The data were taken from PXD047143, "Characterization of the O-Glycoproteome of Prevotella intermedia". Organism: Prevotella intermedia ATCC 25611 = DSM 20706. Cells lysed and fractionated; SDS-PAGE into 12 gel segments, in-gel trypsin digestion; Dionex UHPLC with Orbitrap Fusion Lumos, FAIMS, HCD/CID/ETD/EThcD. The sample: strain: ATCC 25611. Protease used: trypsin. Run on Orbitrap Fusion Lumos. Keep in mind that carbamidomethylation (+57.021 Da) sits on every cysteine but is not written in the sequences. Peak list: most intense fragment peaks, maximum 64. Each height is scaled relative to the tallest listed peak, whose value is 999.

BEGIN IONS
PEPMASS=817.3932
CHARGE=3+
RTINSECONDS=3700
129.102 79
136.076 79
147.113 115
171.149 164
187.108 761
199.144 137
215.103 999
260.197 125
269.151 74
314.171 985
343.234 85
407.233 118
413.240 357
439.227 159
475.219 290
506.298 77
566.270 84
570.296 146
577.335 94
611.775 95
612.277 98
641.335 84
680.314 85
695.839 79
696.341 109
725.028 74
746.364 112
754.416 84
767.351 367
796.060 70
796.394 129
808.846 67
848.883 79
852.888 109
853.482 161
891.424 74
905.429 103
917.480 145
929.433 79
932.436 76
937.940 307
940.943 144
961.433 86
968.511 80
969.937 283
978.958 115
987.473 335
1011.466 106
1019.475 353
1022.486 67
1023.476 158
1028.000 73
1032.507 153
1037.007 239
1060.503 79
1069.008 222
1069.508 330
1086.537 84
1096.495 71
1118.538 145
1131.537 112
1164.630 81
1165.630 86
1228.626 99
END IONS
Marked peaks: 147.113 is y1 +K | 260.197 is y2 +L | 407.233 is y3 +M(ox) | 570.296 is y4 +Y | 641.335 is y5 +A | 754.416 is y6 +L | 917.480 is y7 +Y | 1032.507 is y8 +D | 1228.626 is y10 +PV | 969.937 is y16++ | 1019.475 is y17++ +V | 1069.008 is y18++ +V | 1118.538 is y19++ +V | 215.103 is b2 +DV | 314.171 is b3 +V | 413.240 is b4 +V | 129.102 is y1-H2O | 343.234 is y3-CH4SO | 506.298 is y4-CH4SO | 577.335 is y5-CH4SO | 853.482 is y7-CH4SO | 968.511 is y8-CH4SO | 1164.630 is y10-CH4SO | 937.940 is y16-CH4SO++ | 987.473 is y17-CH4SO++ | 1037.007 is y18-CH4SO++ | 1086.537 is y19-CH4SO++ | 187.108 is a2 | 796.060 is parent-CH4SO+++ | 171.149 is internal VV-CO | 199.144 is internal VV | 475.219 is internal PVDY | 136.076 is Y immonium | 796.394 is parent-CH4SO+++ isotope | 1069.508 is y18++ isotope | 1165.630 is y10-CH4SO isotope
Ranking:
1. DVVVVGINDLCPVDYLAYM(ox)LK with a calcium ion in place of two protons (+37.947 Da) (unlocalised) (very likely)